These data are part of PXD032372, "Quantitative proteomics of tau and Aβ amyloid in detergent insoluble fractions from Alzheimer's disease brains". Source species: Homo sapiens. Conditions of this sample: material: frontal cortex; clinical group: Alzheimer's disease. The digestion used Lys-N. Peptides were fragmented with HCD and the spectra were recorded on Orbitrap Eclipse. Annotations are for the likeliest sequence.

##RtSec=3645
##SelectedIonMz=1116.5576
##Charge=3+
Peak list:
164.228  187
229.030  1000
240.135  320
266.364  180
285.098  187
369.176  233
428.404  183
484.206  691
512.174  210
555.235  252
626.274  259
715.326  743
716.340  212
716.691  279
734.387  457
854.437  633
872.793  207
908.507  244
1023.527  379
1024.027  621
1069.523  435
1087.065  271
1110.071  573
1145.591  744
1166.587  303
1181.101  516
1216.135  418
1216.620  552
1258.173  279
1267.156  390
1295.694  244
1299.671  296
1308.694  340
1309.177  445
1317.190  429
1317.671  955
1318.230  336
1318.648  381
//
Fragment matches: 715.326 y8 | 484.206 internal PAAED | 854.437 b16++ | 1024.027 b20++ isotope | 1069.523 b10 | 1317.190 b27++ | 1216.135 b25++ | 1023.527 b20++ | 1308.694 b27-NH3++ | 240.135 internal APA | 1166.587 b11
Candidate sequences:
- KAEDAPAKEEPKQADVPAAVTAAAATTPAAEDAAA - tentative, 60%